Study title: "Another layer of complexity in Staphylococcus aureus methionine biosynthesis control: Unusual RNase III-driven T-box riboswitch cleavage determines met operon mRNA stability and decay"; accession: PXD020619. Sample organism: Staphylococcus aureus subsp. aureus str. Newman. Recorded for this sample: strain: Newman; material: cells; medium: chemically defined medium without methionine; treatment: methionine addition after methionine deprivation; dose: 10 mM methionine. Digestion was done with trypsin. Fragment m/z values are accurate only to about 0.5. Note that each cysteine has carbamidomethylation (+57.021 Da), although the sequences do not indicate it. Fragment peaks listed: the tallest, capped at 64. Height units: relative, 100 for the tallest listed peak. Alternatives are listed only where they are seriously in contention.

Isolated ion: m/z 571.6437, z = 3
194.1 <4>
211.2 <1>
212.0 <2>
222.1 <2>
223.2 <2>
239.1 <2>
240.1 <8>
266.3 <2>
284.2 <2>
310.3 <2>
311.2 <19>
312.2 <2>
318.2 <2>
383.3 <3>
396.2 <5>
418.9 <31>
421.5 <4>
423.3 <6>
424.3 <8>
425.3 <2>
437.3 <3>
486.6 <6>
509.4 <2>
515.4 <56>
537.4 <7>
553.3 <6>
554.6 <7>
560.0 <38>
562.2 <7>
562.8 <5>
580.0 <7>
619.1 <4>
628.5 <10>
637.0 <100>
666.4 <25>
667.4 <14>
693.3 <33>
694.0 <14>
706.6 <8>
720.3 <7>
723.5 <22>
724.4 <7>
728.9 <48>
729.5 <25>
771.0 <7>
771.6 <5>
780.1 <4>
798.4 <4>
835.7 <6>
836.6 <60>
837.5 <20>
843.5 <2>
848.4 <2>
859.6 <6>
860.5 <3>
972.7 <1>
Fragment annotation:
637.0	y11++
836.6	y7
515.4	y9++
728.9	y13++
693.3	y12++
418.9	y7++
723.5	b7-H2O
837.5	y7 isotope
311.2	b3-NH3
706.6	b13-H2O++
424.3	b4-NH3
240.1	b2-NH3
724.4	b7-H2O isotope
537.4	b5-H2O
580.0	y10++
423.3	b4-H2O
780.1	b14++
383.3	y3
284.2	y2
425.3	b4-NH3 isotope
266.3	y2-H2O
239.1	b2-H2O
Peptide: QQALNEGK[Label:13C(6)15N(2)]PENIVEK[Label:13C(6)15N(2)]
Chance of being right: 0.99
Modifications: a heavy SILAC label on K8 and a heavy SILAC label on K15; Chemical formula: C60[13C]12H121N17[15N]4O26; Calculated mass: 1711.9076 Da; Mass error: +1.0 ppm; Intensity explained: 66%; Bond coverage: 9 of 14; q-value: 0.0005; Protein match: Elongation factor Ts (tsf, A6QGF7); Precursor neutral mass: 1711.909 Da